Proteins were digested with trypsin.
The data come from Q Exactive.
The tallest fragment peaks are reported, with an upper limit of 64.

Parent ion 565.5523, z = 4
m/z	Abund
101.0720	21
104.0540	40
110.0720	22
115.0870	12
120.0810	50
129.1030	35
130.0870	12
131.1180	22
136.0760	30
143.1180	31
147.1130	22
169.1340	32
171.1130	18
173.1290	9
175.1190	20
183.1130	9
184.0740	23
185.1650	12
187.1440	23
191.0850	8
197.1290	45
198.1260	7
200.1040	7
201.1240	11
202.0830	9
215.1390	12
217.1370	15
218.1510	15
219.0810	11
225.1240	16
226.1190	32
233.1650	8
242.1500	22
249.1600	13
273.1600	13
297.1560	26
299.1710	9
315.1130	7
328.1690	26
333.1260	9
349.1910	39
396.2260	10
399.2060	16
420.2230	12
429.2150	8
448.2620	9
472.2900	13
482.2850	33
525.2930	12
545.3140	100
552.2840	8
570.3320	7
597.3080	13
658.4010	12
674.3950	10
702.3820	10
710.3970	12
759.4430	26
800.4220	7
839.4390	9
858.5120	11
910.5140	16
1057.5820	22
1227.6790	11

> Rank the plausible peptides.
MSNPSMIKEIQAAVTIPVMAK (confidence 99%)

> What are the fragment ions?
147.1130 = y1 +K; 218.1510 = y2 +A; 349.1910 = y3 +M; 448.2620 = y4 +V; 545.3140 = y5 +P; 273.1600 = y5^2; 658.4010 = y6 +I; 759.4430 = y7 +T; 858.5120 = y8 +V; 219.0810 = b2 +MS; 333.1260 = b3 +N; 129.1030 = y1-H2O; 130.0870 = y1-NH3; 201.1240 = y2-NH3; 315.1130 = b3-H2O; 191.0850 = a2; 242.1500 = internal-AAV; 328.1690 = internal-PVM; 399.2060 = internal-PVMA; 429.2150 = internal-PSMI; 101.0720 = imm Q; 104.0540 = imm M

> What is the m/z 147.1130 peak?
m/z 147.1130 represents y1, namely the last residue (K), charge 1+.